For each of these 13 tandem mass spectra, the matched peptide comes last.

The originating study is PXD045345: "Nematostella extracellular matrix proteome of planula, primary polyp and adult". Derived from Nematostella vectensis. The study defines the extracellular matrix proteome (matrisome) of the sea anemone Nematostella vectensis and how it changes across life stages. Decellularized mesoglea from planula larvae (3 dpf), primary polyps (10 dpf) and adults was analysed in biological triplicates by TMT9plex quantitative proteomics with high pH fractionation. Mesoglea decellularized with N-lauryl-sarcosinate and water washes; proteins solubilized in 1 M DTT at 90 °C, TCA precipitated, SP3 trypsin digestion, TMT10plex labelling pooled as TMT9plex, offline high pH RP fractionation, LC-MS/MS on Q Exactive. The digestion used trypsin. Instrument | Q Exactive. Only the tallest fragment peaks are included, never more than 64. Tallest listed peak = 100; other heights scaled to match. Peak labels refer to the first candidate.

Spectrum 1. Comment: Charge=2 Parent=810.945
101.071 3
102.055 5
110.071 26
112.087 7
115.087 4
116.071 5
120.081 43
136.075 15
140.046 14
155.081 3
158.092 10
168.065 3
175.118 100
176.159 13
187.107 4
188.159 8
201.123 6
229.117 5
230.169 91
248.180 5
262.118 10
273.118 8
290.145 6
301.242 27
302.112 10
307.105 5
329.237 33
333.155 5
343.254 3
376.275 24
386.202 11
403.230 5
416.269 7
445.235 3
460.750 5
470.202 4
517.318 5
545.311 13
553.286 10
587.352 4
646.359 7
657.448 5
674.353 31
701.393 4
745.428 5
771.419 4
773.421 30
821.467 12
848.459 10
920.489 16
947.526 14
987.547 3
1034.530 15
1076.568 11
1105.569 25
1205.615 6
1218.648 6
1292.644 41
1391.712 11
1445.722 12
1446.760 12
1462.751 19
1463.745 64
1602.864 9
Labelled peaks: y1 (175.118); whole tag (230.169); immonium F (120.081); y11 (1292.644); b1 (329.237); b4 (674.353); b5 (773.421); a1 (301.242); b8 (1105.569); b6 (920.489); b7 (1034.530); y8 (947.526); b3 (545.311); b11 (1446.760); y9 (1076.568); y3-NH3 (386.202); y1-NH3 (158.092); int(FN) (262.118); y7 (848.459); y2-NH3 (273.118); immonium R-NH3 (112.087); b2 (416.269); a4 (646.359); y2 (290.145); int(EV-CO) (201.123); y10 (1205.615); b9 (1218.648); int(EV) (229.117); a3 (517.318); a5 (745.428); immonium E (102.055); y3 (403.230); int(FNA) (333.155); y5 (587.352); y6 (701.393)
Likeliest peptide: [TMT6plex]-VSEEVFNAILDR
Reliability: 99%
Chemical formula: C69[13C]4H118N17[15N]O23
Backbone bonds with an ion: 11 of 11

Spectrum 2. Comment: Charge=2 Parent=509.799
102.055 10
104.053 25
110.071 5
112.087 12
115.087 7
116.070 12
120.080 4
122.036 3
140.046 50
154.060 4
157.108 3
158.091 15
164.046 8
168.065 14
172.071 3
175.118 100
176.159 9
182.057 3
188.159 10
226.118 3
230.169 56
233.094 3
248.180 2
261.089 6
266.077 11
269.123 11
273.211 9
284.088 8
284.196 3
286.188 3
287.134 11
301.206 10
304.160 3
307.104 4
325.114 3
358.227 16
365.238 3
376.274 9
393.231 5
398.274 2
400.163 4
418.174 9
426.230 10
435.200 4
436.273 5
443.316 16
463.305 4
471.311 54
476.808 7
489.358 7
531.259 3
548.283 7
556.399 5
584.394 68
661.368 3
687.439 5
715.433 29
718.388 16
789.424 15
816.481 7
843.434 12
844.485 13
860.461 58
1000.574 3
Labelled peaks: y1 (175.118); b4 (584.394); whole tag (230.169); b3 (471.311); b5 (715.433); immonium M (104.053); a3 (443.316); y6 (718.388); b2 (358.227); y1-NH3 (158.091); immonium R-NH3 (112.087); y2-NH3 (287.134); immonium E (102.055); b1 (301.206); y3-NH3 (418.174); a1 (273.211); y4 (548.283); int(ME) (261.089); a4 (556.399); a5 (687.439); y3 (435.200); int(GIL) (284.196); y2 (304.160); y5 (661.368); int(ME-CO) (233.094); y1-H2O (157.108); y4-NH3 (531.259)
Likeliest peptide: [TMT6plex]-AGILMER
Reliability: 99%
Chemical formula: C41[13C]4H80N11[15N]O12S
Backbone bonds with an ion: 6 of 6

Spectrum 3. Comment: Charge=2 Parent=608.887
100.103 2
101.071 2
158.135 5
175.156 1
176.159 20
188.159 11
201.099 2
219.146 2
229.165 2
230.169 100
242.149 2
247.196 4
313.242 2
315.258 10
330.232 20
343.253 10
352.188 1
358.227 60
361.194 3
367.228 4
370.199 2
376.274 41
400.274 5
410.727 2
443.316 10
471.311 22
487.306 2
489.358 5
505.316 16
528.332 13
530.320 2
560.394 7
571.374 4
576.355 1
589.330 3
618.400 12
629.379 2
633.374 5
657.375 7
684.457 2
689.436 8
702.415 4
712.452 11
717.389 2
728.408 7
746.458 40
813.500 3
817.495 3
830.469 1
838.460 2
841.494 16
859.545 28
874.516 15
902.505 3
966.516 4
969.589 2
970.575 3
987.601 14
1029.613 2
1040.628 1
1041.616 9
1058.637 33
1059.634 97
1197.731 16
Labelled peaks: whole tag (230.169); y1 (376.274); y5 (746.458); b3 (471.311); b7 (841.494); y7 (874.516); b4 (528.332); b1 (343.253); a1 (315.258); a3 (443.316); y4 (689.436); b5 (657.375); y3 (560.394); b6 (728.408); y2 (489.358); b2 (400.274); y6 (817.495); a7 (813.500); a5 (629.379)
Likeliest peptide: [TMT6plex]-IGAGEALK[TMT6plex]
Reliability: 98%
Chemical formula: C49[13C]8H99N11[15N]2O15
Backbone bonds with an ion: 7 of 7

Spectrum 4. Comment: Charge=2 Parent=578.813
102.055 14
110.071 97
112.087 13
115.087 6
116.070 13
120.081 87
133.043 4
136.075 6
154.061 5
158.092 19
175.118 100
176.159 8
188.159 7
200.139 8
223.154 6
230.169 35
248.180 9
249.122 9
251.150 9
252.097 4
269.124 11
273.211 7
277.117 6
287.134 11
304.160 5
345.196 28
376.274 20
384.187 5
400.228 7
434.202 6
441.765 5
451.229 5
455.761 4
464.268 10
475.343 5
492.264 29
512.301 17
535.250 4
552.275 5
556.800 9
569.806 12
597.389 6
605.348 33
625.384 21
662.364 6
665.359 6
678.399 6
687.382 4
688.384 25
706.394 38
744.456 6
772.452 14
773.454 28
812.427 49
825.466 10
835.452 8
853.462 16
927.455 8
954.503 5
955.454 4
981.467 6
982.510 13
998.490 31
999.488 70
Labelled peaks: y1 (175.118); immonium F (120.081); y6 (812.427); b4 (706.394); whole tag (230.169); b3 (605.348); b2 (492.264); b1 (345.196); b4-H2O (688.384); y1-NH3 (158.092); b5 (853.462); immonium E (102.055); immonium R-NH3 (112.087); b6 (982.510); prec-H2O++ (569.806); y2-NH3 (287.134); a2 (464.268); a5 (825.466); int(TF) (249.122); b5-H2O (835.452); y3-NH3 (434.202); int(FE) (277.117); y5 (665.359); a4 (678.399); y4 (552.275); y3 (451.229); y2 (304.160); a6 (954.503); y4-NH3 (535.250)
Likeliest peptide: [TMT6plex]-DFLTFER
Reliability: 99%
Chemical formula: C51[13C]4H82N11[15N]O15
Backbone bonds with an ion: 6 of 6

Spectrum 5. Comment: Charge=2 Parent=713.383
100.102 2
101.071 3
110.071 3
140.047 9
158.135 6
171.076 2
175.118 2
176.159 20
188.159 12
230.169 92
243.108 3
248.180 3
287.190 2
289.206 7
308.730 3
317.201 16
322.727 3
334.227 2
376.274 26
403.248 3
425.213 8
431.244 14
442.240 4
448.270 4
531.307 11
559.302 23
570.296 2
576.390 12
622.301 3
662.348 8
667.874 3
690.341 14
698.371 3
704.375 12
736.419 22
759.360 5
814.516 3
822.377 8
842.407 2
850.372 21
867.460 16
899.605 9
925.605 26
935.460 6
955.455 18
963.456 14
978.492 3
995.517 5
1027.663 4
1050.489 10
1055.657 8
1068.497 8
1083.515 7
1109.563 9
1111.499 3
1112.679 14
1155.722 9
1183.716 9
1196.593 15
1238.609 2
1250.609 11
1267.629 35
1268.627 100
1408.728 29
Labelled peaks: whole tag (230.169); y1 (376.274); b3 (559.302); y4 (736.419); b5 (850.372); y5 (867.460); b1 (317.201); b4 (690.341); b6 (963.456); b2 (431.244); y3 (576.390); prec-H2O++ (704.375); a3 (531.307); b7 (1050.489); y7 (1109.563); a5 (822.377); a4 (662.348); a1 (289.206); a6 (935.460); y6 (995.517); y6-NH3 (978.492); a2 (403.248); immonium Q (101.071)
Likeliest peptide: [TMT6plex]-SNQMC[Carbamidomethyl]LSK[TMT6plex]
Reliability: 99%
Chemical formula: C53[13C]8H106N14[15N]2O18S2
Backbone bonds with an ion: 7 of 7

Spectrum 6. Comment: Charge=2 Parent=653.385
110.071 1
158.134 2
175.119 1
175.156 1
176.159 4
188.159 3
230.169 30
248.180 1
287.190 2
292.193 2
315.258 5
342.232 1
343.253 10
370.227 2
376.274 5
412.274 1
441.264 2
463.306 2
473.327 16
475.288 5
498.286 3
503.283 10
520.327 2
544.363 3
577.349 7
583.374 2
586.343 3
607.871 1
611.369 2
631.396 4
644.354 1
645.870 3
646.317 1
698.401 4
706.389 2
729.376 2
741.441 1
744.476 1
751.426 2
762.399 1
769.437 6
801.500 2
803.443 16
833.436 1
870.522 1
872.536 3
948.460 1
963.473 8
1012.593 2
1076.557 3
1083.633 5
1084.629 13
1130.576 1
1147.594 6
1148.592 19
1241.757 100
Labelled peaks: whole tag (230.169); y2 (473.327); b7-CH4SO (769.437); y1 (376.274); b6-CH4SO (698.401); y4 (631.396); y3 (544.363); y7 (872.536); b4-CH4SO (498.286); b5-CH4SO (611.369); y6 (801.500); b1 (287.190); b2-CH4SO (370.227); b3-CH4SO (441.264); b7 (833.436); y5 (744.476); b6 (762.399)
Likeliest peptide: [TMT6plex]-GM[Oxidation]AGLSAPK[TMT6plex]
Reliability: 90%
Chemical formula: C51[13C]8H102N12[15N]2O16S
Backbone bonds with an ion: 8 of 8

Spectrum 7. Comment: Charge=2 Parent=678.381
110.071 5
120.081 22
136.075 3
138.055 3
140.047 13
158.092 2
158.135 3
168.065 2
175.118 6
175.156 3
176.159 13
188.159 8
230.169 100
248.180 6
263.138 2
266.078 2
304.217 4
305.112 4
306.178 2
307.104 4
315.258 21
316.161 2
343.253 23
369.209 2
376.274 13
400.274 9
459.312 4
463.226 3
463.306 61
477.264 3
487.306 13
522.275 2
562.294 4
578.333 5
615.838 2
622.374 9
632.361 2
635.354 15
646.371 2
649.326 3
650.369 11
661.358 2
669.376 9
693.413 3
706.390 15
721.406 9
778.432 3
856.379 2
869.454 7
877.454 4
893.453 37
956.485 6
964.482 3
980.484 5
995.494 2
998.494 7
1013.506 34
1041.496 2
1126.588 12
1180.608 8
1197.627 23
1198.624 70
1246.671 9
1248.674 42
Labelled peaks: whole tag (230.169); y2 (463.306); b7 (893.453); y8 (1013.506); b1 (343.253); a1 (315.258); y5 (706.390); y4 (635.354); b3 (487.306); y1 (376.274); b4 (650.369); prec-H2O++ (669.376); b5 (721.406); b2 (400.274); a4 (622.374); y6 (869.454); y7 (956.485); y3 (578.333); b8 (980.484); a3 (459.312); b6 (778.432); immonium Y (136.075); a5 (693.413); b4-H2O (632.361); y8-H2O (995.494)
Likeliest peptide: [TMT6plex]-IGSYAGDSK[TMT6plex]
Reliability: 99%
Chemical formula: C54[13C]8H100N12[15N]2O19
Backbone bonds with an ion: 8 of 8

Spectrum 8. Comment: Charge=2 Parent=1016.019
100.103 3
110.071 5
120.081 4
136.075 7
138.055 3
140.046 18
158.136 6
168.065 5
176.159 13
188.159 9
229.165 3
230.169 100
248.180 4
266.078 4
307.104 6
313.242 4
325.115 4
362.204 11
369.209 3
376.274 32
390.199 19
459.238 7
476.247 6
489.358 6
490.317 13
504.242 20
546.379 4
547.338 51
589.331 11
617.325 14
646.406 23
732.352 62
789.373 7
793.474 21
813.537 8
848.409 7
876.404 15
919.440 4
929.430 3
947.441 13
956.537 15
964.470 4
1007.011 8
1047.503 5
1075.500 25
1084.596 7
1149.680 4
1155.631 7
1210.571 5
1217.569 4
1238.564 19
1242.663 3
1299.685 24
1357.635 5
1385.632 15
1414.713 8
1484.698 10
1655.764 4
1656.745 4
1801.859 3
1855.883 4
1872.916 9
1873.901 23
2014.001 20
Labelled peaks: whole tag (230.169); b4 (732.352); y3 (547.338); y1 (376.274); b8 (1075.500); y10 (1299.685); y4 (646.406); y5 (793.474); b2 (504.242); b9 (1238.564); b1 (390.199); y6 (956.537); b6 (876.404); b10 (1385.632); b3 (617.325); b7 (947.441); y2 (490.317); a1 (362.204); a3 (589.331); b11 (1484.698); y11 (1414.713); prec-H2O++ (1007.011); b5 (789.373); immonium Y (136.075); y7 (1084.596); y8 (1155.631); a6 (848.409); a2 (476.247); a9 (1210.571); a8 (1047.503); a10 (1357.635); b13 (1655.764); immonium F (120.081); b7-H2O (929.430); y9 (1242.663)
Likeliest peptide: [TMT6plex]-C[Carbamidomethyl]NLDGSAQYFVGNK[TMT6plex]
Reliability: 99%
Chemical formula: C83[13C]8H141N21[15N]2O27S
Backbone bonds with an ion: 13 of 13

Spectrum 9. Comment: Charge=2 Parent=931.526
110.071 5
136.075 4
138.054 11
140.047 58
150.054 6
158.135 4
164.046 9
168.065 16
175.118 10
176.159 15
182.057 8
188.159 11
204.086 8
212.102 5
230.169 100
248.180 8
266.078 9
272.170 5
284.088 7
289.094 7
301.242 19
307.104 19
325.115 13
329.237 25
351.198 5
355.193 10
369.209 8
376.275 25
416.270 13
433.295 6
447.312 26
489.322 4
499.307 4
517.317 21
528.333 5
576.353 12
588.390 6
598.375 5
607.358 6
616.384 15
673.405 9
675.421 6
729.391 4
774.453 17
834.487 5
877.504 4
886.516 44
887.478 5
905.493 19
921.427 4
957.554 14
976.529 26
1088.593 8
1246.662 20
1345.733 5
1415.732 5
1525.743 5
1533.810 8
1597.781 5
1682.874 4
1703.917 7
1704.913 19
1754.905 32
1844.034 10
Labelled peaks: whole tag (230.169); y6 (886.516); y2 (447.312); b8 (976.529); b1 (329.237); y1 (376.275); b3 (517.317); y10 (1246.662); a1 (301.242); b7 (905.493); b6 (774.453); b4 (616.384); y7 (957.554); b2 (416.270); y3 (576.353); b5 (673.405); y13 (1533.810); y8 (1088.593); y4 (675.421); a4 (588.390); y11 (1345.733); int(PN) (212.102); b7-H2O (887.478); b4-H2O (598.375); b12 (1415.732); a3 (489.322); b3-H2O (499.307); a7 (877.504)
Likeliest peptide: [TMT6plex]-VSTVGTMAPNVEAK[TMT6plex]
Reliability: 99%
Chemical formula: C75[13C]8H142N18[15N]2O25S
Backbone bonds with an ion: 12 of 13

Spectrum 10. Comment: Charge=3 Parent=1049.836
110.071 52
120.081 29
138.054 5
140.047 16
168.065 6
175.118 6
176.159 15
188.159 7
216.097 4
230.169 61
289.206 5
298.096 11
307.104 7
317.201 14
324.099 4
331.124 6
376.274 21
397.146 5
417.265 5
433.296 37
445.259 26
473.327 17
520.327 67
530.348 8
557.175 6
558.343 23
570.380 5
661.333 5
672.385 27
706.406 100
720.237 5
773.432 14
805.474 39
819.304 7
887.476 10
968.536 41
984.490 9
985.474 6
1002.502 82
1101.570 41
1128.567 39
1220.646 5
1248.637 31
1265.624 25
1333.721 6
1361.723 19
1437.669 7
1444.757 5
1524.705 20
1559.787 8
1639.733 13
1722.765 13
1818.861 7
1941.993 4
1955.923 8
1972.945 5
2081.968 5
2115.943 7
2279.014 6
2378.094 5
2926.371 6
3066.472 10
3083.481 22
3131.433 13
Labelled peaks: y4 (706.406); b7 (1002.502); y3 (520.327); whole tag (230.169); immonium H (110.071); y6 (968.536); b8 (1101.570); y7 (1128.567); y5 (805.474); y2 (433.296); b9 (1248.637); immonium F (120.081); b4 (672.385); b2 (445.259); y8 (1265.624); b3 (558.343); y1 (376.274); y11 (1524.705); b10 (1361.723); b1 (317.201); b5 (773.432); y13-CH4SO (1722.765); y12 (1639.733); int(HC[Carbamidomethyl]) (298.096); b6 (887.476); b7-H2O (984.490); b16-CH4SO (1955.923); b12-CH4SO (1559.787); a3 (530.348); y10 (1437.669); b15-CH4SO (1818.861); b17-CH4SO (2115.943); b18-CH4SO (2279.014); int(TND) (331.124); a10 (1333.721); b7-NH3 (985.474); int(SGDH) (397.146); b19-CH4SO (2378.094); a9 (1220.646); a1 (289.206); a2 (417.265); b11-CH4SO (1444.757); int(NT) (216.097); int(C[Carbamidomethyl]Y) (324.099)
Likeliest peptide: [TMT6plex]-SQLNTNDVFIM[Oxidation]DSGDHC[Carbamidomethyl]YVWSGK[TMT6plex]
Reliability: 99%
Chemical formula: C131[13C]8H209N33[15N]2O44S2
Backbone bonds with an ion: 21 of 22

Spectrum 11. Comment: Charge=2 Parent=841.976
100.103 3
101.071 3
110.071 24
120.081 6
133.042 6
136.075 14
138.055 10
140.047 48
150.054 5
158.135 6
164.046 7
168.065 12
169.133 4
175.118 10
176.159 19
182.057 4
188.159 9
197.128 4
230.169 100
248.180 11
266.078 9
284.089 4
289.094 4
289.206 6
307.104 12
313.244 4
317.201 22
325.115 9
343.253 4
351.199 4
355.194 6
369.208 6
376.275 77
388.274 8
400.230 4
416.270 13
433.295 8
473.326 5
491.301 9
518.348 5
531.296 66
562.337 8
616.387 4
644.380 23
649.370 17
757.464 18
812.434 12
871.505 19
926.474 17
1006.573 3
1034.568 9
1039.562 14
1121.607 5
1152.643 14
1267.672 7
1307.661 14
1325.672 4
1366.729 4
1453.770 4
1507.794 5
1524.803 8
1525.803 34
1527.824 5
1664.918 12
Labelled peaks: whole tag (230.169); y1 (376.275); b3 (531.296); b4 (644.380); b1 (317.201); b6 (871.505); b5 (757.464); y4 (649.370); y6 (926.474); y8 (1152.643); immonium Y (136.075); b10 (1307.661); y7 (1039.562); b2 (416.270); y5 (812.434); y2 (491.301); b7 (1034.568); a2 (388.274); y3 (562.337); y9 (1267.672); a1 (289.206); b8 (1121.607); a4 (616.387); y10 (1366.729); a7 (1006.573)
Likeliest peptide: [TMT6plex]-SVDILNYSADK[TMT6plex]
Reliability: 99%
Chemical formula: C69[13C]8H125N15[15N]2O24
Backbone bonds with an ion: 10 of 10

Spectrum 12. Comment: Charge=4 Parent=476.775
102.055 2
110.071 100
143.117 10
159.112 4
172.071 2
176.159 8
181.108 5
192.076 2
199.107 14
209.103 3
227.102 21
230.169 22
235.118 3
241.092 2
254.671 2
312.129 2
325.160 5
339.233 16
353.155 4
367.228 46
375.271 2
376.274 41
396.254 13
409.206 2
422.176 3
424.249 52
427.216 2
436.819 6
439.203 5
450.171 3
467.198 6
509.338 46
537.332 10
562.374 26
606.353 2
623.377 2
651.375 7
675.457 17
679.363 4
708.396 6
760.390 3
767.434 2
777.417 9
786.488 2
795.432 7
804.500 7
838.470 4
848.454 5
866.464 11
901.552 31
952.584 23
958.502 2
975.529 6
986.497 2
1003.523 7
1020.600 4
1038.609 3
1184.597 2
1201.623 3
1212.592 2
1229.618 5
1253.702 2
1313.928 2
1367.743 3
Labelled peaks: immonium H (110.071); b2 (424.249); a3 (509.338); b1 (367.228); y1 (376.274); y6 (901.552); y3 (562.374); whole tag (230.169); int(PE) (227.102); y4 (675.457); a1 (339.233); int(PE-CO) (199.107); a2 (396.254); b7 (866.464); b3 (537.332); b6-H2O (777.417); b6 (795.432); b8 (1003.523); b4 (651.375); y5 (804.500); b5 (708.396); a8 (975.529); b10 (1229.618); int(AH-CO) (181.108); b7-H2O (848.454); a7 (838.470); int(GSAH) (353.155); y7-H2O (1020.600); y11 (1367.743); int(AH) (209.103); int(HP) (235.118); y7 (1038.609); a10 (1201.623); b10-NH3 (1212.592); a6 (767.434); b8-NH3 (986.497); y5-H2O (786.488); y10 (1253.702); a4 (623.377); immonium E (102.055); int(PELS) (427.216); int(NG) (172.071)
Likeliest peptide: [TMT6plex]-HGINGSAHPELSVK[TMT6plex]
Reliability: 99%
Chemical formula: C78[13C]8H140N22[15N]2O24
Backbone bonds with an ion: 12 of 13

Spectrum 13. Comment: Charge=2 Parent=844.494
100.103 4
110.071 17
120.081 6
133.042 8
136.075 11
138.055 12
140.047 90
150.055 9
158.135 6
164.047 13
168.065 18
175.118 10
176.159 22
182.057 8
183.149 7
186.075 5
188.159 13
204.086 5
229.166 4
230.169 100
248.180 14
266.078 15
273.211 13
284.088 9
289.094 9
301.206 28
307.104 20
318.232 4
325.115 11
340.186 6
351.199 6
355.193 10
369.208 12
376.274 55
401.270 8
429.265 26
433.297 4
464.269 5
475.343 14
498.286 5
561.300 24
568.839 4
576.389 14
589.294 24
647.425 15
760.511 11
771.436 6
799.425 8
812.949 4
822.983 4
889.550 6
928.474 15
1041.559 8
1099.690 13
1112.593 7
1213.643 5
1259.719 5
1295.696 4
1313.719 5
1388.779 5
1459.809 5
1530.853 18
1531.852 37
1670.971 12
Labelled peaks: whole tag (230.169); y1 (376.274); b1 (301.206); b2 (429.265); b3 (589.294); a3 (561.300); y4 (647.425); b6 (928.474); y3 (576.389); y2 (475.343); a1 (273.211); y8 (1099.690); y5 (760.511); immonium C(cam) (133.042); a2 (401.270); b5 (799.425); b7 (1041.559); b8 (1112.593); y6 (889.550); a5 (771.436); int(PIE) (340.186); b9 (1213.643); y9 (1259.719)
Likeliest peptide: [TMT6plex]-AQC[Carbamidomethyl]PIELATVK[TMT6plex]
Reliability: 99%
Chemical formula: C69[13C]8H132N16[15N]2O21S
Backbone bonds with an ion: 9 of 10